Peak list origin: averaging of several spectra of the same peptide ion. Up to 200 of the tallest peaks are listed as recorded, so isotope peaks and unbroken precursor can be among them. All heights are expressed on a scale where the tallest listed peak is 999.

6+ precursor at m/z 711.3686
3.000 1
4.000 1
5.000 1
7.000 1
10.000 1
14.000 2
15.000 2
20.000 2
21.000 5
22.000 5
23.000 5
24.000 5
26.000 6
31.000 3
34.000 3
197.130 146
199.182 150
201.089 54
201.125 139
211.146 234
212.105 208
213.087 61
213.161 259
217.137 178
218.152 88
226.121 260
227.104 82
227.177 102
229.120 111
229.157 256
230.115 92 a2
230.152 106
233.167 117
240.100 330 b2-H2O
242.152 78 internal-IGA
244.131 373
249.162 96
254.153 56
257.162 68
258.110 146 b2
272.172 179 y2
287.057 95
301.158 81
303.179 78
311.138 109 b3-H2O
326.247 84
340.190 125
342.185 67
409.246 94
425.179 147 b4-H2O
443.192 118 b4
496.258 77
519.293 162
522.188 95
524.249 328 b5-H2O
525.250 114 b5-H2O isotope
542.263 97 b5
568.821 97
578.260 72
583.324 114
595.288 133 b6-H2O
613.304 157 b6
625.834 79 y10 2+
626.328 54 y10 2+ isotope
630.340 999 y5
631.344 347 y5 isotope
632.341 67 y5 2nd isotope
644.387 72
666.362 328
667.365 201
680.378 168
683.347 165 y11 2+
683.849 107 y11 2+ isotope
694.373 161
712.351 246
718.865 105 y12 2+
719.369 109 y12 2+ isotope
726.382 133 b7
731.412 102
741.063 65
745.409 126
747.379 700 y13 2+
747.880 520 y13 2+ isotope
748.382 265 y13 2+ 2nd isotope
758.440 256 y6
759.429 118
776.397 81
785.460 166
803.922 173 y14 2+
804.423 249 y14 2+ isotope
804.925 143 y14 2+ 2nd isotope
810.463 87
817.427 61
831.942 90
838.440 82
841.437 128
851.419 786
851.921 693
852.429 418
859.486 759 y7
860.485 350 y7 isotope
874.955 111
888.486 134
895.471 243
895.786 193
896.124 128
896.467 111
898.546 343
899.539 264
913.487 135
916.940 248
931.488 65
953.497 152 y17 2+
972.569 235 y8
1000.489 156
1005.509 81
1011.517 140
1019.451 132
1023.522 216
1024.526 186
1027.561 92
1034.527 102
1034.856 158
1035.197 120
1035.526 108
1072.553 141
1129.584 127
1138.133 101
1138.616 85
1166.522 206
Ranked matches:
  EQANVALMFLTGRDNEVDKILGLEIGADDYITKPFNPR - probable, 90%
PTMs: none; Chemical formula: C189H300N50O60S; Bonds covered: 16 of 37; Order not shown by the fragments: E1-Q2, A3-N4, M8-L21, G22-E24, D29-Y30, P34-N36, P37-R38

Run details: Material from Escherichia coli was analysed. The fragments were produced by HCD.